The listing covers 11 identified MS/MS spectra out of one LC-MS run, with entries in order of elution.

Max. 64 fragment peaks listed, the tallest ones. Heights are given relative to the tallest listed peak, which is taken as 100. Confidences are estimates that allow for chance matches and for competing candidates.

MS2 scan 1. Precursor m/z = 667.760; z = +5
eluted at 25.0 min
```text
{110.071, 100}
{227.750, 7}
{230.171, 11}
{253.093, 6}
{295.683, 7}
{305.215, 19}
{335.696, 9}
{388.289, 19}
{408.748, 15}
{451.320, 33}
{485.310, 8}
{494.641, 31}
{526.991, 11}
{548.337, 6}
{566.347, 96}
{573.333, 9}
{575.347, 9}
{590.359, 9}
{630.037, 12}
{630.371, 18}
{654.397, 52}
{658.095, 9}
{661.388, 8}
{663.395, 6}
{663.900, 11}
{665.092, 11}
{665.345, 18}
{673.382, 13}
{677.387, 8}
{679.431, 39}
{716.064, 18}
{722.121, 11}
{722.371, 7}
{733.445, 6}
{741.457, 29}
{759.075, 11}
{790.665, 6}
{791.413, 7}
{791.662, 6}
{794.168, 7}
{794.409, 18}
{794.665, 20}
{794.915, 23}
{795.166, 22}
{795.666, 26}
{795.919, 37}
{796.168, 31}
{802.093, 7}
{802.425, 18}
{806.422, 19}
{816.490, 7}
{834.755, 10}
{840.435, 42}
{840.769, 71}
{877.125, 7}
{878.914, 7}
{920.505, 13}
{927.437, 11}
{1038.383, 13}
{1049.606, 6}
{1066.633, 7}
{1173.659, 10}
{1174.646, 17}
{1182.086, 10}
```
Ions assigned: 451.32 -> y1 +K[TMTpro], 566.35 -> y2 +D, 679.43 -> y3 +I, 816.49 -> y4 +H, 408.75 -> y4²⁺, 878.91 -> y12²⁺, 927.44 -> y13²⁺ +P, 590.36 -> b2 +[TMTpro]-ER, 295.68 -> b2²⁺, 1049.61 -> b7, 741.46 -> b8²⁺ +K[TMTpro], 494.64 -> b8³⁺, 526.99 -> b9³⁺ +P, 630.04 -> b12³⁺ +PPD, 716.06 -> b14³⁺ +EE, 759.08 -> b15³⁺ +E, 802.09 -> b16³⁺ +E, 840.44 -> b17³⁺ +D, 548.34 -> y2-H2O, 573.33 -> b2-NH3, 335.70 -> b3-NH3²⁺, 253.09 -> int. DH, 110.07 -> imm(H), 305.22 -> tag ion, 630.37 -> b12³⁺ isotope, 802.43 -> b16³⁺ isotope, 840.77 -> b17³⁺ isotope
Assignment: [TMTpro]-ERPPPPAK[TMTpro]PPPDEEEEDHIDK[TMTpro]
How sure: 99%
Other possibilities: none

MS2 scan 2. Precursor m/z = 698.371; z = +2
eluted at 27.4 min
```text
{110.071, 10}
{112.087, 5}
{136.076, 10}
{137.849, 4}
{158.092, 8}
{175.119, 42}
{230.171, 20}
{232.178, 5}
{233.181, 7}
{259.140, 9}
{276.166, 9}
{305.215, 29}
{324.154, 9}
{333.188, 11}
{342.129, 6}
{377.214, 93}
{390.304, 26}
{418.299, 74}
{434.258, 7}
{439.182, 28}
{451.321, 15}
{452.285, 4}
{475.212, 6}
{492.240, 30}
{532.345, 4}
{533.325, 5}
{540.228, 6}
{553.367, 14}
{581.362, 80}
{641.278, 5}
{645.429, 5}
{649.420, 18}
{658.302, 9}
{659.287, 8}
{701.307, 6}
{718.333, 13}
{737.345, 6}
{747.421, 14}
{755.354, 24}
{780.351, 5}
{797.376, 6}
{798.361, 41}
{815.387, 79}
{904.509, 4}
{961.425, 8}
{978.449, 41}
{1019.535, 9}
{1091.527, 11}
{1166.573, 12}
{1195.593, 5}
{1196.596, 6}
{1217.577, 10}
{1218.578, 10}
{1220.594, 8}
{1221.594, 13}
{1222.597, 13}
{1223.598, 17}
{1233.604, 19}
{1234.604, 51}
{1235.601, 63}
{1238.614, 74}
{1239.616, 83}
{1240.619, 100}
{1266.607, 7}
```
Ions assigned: 175.12 -> y1 +R, 276.17 -> y2 +T, 377.21 -> y3 +T, 492.24 -> y4 +D, 718.33 -> y6 +PE, 815.39 -> y7 +P, 978.45 -> y8 +Y, 418.30 -> b1 +[TMTpro]-L, 581.36 -> b2 +Y, 904.51 -> b5 +PPE, 1019.54 -> b6 +D, 158.09 -> y1-NH3, 259.14 -> y2-NH3, 475.21 -> y4-NH3, 701.31 -> y6-NH3, 797.38 -> y7-H2O, 798.36 -> y7-NH3, 961.43 -> y8-NH3, 390.30 -> a1, 553.37 -> a2, 324.15 -> int. PPE, 342.13 -> int. PED, 439.18 -> int. PPED, 540.23 -> int. PPEDT, 641.28 -> int. PPEDTT, 112.09 -> imm(R-NH3), 136.08 -> imm(Y), 305.22 -> tag ion
Assignment: [TMTpro]-LYPPEDTTR
How sure: 90%
Other possibilities: none

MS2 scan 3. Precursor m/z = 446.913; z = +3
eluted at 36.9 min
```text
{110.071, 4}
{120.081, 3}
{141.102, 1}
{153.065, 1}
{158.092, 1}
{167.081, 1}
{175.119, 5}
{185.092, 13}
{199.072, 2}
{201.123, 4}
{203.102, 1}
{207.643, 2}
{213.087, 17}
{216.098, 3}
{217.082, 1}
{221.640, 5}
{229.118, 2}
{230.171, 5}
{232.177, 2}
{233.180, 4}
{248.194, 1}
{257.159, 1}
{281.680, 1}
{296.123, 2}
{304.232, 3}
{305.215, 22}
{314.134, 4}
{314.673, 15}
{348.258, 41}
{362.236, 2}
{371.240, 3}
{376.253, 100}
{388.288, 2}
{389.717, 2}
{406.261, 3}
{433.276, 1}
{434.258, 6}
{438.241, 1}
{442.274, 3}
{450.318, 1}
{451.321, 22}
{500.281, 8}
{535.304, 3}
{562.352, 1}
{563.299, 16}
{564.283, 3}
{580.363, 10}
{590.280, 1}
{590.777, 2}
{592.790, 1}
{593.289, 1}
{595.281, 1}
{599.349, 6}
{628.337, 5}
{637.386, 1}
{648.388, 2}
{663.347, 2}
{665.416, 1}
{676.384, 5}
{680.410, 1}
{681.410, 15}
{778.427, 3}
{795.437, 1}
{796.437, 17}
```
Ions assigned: 175.12 -> y1 +R, 564.28 -> y4 +ELM[Oxidation], 663.35 -> y5 +V, 434.26 -> b1 +[TMTpro]-E, 563.30 -> b2 +E, 676.38 -> b3 +I, 158.09 -> y1-NH3, 153.07 -> y2-NH3²⁺, 371.24 -> y3-CH4SO, 500.28 -> y4-CH4SO, 599.35 -> y5-CH4SO, 406.26 -> a1, 535.30 -> a2, 648.39 -> a3, 305.22 -> tag ion
Assignment: [TMTpro]-EEIVELM[Oxidation]R
How sure: 90%
Other possibilities: none

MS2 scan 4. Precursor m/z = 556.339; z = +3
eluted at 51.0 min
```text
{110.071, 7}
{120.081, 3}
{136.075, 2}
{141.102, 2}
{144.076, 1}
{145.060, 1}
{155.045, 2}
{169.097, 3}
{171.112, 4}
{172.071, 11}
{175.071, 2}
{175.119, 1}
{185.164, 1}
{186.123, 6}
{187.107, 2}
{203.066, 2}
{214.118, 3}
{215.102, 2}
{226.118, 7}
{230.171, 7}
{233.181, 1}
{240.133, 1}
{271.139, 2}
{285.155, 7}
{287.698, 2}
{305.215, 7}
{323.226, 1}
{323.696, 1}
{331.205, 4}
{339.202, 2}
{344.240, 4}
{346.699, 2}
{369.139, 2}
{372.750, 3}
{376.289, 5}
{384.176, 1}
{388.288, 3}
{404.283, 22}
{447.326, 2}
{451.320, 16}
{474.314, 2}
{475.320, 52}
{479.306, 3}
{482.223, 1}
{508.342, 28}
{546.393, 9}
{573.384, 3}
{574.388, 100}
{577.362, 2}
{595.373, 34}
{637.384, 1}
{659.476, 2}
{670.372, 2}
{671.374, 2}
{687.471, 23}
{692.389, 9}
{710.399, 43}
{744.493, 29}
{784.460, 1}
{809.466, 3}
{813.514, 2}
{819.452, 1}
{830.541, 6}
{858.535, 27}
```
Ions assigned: 451.32 -> y1 +K[TMTpro], 508.34 -> y2 +G, 595.37 -> y3 +S, 710.40 -> y4 +D, 809.47 -> y5 +V, 404.28 -> b1 +[TMTpro]-V, 475.32 -> b2 +A, 574.39 -> b3 +V, 687.47 -> b4 +L, 744.49 -> b5 +G, 858.54 -> b6 +N, 577.36 -> y3-H2O, 692.39 -> y4-H2O, 346.70 -> y4-H2O²⁺, 376.29 -> a1, 447.33 -> a2, 546.39 -> a3, 659.48 -> a4, 830.54 -> a6, 144.08 -> int. GN-CO, 145.06 -> int. SG, 171.11 -> int. AV, 172.07 -> int. GN, 175.07 -> int. DS-CO, 186.12 -> int. NV-CO, 187.11 -> int. VD-CO, 203.07 -> int. DS, 214.12 -> int. NV, 215.10 -> int. VD, 271.14 -> int. GNV, 285.16 -> int. LGN, 305.22 -> tag ion
Assignment: [TMTpro]-VAVLGNVDSGK[TMTpro]
How sure: 99%
Other possibilities: none

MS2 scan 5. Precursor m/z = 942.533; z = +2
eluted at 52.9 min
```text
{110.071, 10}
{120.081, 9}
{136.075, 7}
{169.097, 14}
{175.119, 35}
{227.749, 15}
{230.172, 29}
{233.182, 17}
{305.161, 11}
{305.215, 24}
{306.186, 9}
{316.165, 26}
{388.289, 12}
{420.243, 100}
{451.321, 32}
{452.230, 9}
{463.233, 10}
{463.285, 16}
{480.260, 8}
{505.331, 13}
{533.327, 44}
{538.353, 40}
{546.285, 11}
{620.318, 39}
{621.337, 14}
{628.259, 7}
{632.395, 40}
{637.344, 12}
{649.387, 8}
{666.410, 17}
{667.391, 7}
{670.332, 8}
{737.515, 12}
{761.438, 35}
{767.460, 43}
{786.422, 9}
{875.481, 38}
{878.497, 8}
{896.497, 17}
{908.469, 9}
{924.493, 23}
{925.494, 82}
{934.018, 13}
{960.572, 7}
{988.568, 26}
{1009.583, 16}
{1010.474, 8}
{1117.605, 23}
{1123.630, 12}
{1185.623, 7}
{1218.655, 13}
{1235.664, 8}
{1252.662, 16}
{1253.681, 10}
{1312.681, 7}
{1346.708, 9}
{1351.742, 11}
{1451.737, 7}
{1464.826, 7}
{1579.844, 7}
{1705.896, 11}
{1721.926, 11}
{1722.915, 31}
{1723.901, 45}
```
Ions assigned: 451.32 -> y1 +K[TMTpro], 538.35 -> y2 +S, 666.41 -> y3 +Q, 767.46 -> y4 +T, 896.50 -> y5 +E, 1009.58 -> y6 +L, 1123.63 -> y7 +N, 1252.66 -> y8 +E, 1351.74 -> y9 +V, 1464.83 -> y10 +I, 420.24 -> b1 +[TMTpro]-D, 533.33 -> b2 +I, 632.40 -> b3 +V, 761.44 -> b4 +E, 875.48 -> b5 +N, 988.57 -> b6 +L, 1117.61 -> b7 +E, 1218.66 -> b8 +T, 1346.71 -> b9 +Q, 649.39 -> y3-NH3, 878.50 -> y5-H2O, 505.33 -> a2, 960.57 -> a6, 934.02 -> p-NH3²⁺, 305.22 -> tag ion
Assignment: [TMTpro]-DIVENLETQSK[TMTpro]
How sure: 99%
Other possibilities: none

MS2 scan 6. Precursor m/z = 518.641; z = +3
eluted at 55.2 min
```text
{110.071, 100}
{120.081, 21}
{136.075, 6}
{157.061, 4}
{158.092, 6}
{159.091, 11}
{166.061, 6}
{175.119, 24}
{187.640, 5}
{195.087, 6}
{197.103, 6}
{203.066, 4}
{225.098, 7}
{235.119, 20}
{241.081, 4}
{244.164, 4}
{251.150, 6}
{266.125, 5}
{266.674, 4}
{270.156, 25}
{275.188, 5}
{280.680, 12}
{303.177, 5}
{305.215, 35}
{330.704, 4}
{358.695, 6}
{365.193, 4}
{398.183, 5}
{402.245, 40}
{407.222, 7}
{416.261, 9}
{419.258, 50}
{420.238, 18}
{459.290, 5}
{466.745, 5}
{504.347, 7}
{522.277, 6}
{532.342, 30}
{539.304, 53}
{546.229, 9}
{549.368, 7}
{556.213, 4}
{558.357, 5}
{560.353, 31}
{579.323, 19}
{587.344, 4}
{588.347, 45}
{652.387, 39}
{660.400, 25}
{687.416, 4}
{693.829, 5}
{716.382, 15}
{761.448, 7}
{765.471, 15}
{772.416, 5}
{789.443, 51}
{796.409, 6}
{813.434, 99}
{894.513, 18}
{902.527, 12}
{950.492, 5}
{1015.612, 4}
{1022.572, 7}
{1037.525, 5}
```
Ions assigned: 175.12 -> y1 +R, 402.25 -> y4 +GAV, 539.30 -> y5 +H, 270.16 -> y5²⁺, 652.39 -> y6 +L, 765.47 -> y7 +I, 894.51 -> y8 +E, 1022.57 -> y9 +Q, 419.26 -> b1 +[TMTpro]-N, 532.34 -> b2 +L, 660.40 -> b3 +Q, 789.44 -> b4 +E, 902.53 -> b5 +I, 1015.61 -> b6 +L, 158.09 -> y1-NH3, 522.28 -> y5-NH3, 772.42 -> b4-NH3, 504.35 -> a2, 761.45 -> a4, 195.09 -> int. HG, 251.15 -> int. LH, 266.13 -> int. HGA, 365.19 -> int. HGAV, 110.07 -> imm(H), 305.22 -> tag ion
Assignment: [TMTpro]-NLQEILHGAVR
How sure: 99%
Other possibilities: none

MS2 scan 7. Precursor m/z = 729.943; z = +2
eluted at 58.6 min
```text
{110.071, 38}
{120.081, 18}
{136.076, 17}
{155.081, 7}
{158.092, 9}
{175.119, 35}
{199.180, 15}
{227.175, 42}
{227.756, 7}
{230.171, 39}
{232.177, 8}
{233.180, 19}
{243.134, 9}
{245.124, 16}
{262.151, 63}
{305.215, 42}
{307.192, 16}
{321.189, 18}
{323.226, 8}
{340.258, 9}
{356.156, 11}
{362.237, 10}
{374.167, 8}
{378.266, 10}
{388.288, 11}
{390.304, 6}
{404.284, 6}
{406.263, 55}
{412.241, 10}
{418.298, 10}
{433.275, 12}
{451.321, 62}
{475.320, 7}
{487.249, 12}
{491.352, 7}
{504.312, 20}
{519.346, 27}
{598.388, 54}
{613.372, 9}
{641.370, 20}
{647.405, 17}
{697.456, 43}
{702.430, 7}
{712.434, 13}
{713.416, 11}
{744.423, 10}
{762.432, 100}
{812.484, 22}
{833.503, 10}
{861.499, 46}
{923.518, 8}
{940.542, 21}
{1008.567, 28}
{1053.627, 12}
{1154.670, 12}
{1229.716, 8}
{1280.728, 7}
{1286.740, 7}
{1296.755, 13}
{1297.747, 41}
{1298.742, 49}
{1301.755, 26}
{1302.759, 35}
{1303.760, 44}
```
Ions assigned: 451.32 -> y1 +K[TMTpro], 598.39 -> y2 +F, 697.46 -> y3 +V, 812.48 -> y4 +D, 940.54 -> y5 +Q, 1053.63 -> y6 +I, 406.26 -> b1 +[TMTpro]-T, 519.35 -> b2 +I, 647.41 -> b3 +Q, 762.43 -> b4 +D, 861.50 -> b5 +V, 1008.57 -> b6 +F, 923.52 -> y5-NH3, 744.42 -> b4-H2O, 378.27 -> a1, 491.35 -> a2, 833.50 -> a5, 120.08 -> imm(F), 305.22 -> tag ion
Assignment: [TMTpro]-TIQDVFK[TMTpro]
How sure: 99%
Other possibilities: none

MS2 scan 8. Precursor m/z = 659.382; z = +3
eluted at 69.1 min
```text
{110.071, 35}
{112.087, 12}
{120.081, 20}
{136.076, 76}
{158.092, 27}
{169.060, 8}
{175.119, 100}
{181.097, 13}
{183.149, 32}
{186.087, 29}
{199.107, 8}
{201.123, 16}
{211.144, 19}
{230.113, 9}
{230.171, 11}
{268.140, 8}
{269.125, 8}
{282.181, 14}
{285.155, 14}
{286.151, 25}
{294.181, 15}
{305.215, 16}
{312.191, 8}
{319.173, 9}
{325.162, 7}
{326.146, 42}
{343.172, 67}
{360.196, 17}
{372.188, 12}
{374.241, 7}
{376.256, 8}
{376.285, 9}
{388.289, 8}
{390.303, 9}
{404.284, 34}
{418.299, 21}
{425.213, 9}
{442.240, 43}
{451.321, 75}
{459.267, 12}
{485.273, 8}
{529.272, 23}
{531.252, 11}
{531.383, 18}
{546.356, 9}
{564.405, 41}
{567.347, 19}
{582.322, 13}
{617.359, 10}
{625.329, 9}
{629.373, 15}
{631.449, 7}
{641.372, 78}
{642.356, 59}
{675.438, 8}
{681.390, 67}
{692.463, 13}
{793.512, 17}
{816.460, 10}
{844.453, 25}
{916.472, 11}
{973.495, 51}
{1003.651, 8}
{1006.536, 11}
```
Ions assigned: 451.32 -> y1 +K[TMTpro], 564.41 -> y2 +L, 692.46 -> y3 +Q, 793.51 -> y4 +T, 1003.65 -> y6 +PL, 404.28 -> b1 +[TMTpro]-V, 567.35 -> b2 +Y, 681.39 -> b3 +N, 844.45 -> b4 +Y, 973.50 -> b5 +E, 675.44 -> y3-NH3, 376.29 -> a1, 816.46 -> a4, 294.18 -> int. PLT-H2O, 312.19 -> int. PLT, 136.08 -> imm(Y), 305.22 -> tag ion
Assignment: [TMTpro]-VYNYEPLTQLK[TMTpro]
How sure: 99%
Other possibilities: none

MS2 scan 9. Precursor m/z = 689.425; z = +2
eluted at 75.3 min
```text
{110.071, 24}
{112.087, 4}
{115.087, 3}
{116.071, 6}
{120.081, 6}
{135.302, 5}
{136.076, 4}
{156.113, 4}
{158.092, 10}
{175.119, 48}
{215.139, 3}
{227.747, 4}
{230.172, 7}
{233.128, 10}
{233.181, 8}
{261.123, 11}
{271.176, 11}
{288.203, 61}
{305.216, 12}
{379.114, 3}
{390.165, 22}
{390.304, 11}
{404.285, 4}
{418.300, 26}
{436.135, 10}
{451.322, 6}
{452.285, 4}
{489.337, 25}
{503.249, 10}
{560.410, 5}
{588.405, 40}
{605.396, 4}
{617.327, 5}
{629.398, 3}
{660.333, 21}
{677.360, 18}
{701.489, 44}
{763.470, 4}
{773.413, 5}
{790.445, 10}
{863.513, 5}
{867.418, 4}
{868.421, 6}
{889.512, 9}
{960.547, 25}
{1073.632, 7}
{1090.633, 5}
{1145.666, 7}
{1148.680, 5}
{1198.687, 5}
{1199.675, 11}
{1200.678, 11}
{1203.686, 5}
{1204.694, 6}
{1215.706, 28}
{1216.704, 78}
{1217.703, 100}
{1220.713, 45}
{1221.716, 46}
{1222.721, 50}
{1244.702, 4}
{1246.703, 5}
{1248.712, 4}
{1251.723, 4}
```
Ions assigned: 175.12 -> y1 +R, 288.20 -> y2 +L, 677.36 -> y5 +PYE, 790.45 -> y6 +L, 889.51 -> y7 +V, 960.55 -> y8 +A, 418.30 -> b1 +[TMTpro]-L, 489.34 -> b2 +A, 588.41 -> b3 +V, 701.49 -> b4 +L, 1090.63 -> b7 +PYE, 158.09 -> y1-NH3, 271.18 -> y2-NH3, 660.33 -> y5-NH3, 773.41 -> y6-NH3, 390.30 -> a1, 560.41 -> a3, 390.17 -> int. PYE, 503.25 -> int. LPYE, 112.09 -> imm(R-NH3), 136.08 -> imm(Y), 305.22 -> tag ion
Assignment: [TMTpro]-LAVLPYELR
How sure: 99%
Other possibilities: none

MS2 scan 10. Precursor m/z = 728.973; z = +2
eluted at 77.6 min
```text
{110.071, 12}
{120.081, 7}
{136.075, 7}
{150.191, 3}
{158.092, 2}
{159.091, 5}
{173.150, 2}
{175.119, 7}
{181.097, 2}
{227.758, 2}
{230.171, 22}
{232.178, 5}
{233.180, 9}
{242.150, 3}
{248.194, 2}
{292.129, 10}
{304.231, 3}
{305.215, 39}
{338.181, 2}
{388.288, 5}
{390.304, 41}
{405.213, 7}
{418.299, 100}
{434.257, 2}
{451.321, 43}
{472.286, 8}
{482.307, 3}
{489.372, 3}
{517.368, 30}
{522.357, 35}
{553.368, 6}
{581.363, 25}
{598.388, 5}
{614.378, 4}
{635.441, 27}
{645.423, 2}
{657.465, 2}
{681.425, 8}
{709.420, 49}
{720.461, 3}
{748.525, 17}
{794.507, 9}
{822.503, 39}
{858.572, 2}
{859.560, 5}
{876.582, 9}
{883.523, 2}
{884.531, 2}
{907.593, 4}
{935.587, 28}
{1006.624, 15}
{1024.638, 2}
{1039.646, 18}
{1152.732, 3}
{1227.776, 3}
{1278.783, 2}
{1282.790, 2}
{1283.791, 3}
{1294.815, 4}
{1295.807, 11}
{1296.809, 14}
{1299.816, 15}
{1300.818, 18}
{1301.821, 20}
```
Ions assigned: 451.32 -> y1 +K[TMTpro], 522.36 -> y2 +A, 635.44 -> y3 +L, 748.53 -> y4 +L, 876.58 -> y5 +Q, 1039.65 -> y6 +Y, 418.30 -> b1 +[TMTpro]-I, 581.36 -> b2 +Y, 709.42 -> b3 +Q, 822.50 -> b4 +L, 935.59 -> b5 +L, 1006.62 -> b6 +A, 859.56 -> y5-NH3, 390.30 -> a1, 553.37 -> a2, 681.43 -> a3, 794.51 -> a4, 907.59 -> a5, 720.46 -> p-NH3²⁺, 242.15 -> int. QL, 292.13 -> int. YQ, 405.21 -> int. YQL, 136.08 -> imm(Y), 305.22 -> tag ion
Assignment: [TMTpro]-IYQLLAK[TMTpro]
How sure: 99%
Other possibilities: none

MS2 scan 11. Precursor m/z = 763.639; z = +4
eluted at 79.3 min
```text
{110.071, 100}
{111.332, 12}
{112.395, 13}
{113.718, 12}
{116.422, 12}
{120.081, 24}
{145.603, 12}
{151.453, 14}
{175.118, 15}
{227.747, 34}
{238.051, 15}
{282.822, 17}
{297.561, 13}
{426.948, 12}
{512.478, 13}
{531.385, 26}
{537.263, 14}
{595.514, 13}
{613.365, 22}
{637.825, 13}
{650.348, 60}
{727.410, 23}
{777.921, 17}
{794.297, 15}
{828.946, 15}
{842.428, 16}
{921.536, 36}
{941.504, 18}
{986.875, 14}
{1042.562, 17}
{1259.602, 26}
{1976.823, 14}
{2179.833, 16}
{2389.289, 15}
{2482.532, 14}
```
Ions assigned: 175.12 -> y1 +R, 613.37 -> y5, 727.41 -> y6 +N, 842.43 -> y7 +D, 941.50 -> y8 +V, 1042.56 -> y9 +T, 1259.60 -> y11 +GC[Carbamidomethyl], 531.39 -> b2 +[TMTpro]-IL, 921.54 -> b5 +FQD, 777.92 -> b10²⁺, 110.07 -> imm(H), 120.08 -> imm(F)
Assignment: [TMTpro]-ILFQDYHSFVTHGC[Carbamidomethyl]TVDNPVLER
How sure: 90%
Other possibilities: none

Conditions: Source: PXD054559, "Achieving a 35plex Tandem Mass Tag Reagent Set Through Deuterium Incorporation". Source species: Homo sapiens. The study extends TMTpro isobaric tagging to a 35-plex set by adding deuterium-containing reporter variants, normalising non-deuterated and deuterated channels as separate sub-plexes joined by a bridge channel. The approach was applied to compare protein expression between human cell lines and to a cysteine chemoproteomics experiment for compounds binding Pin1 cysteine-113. Sample details: material: cells. The protease here was trypsin. Fragmentation mode: HCD.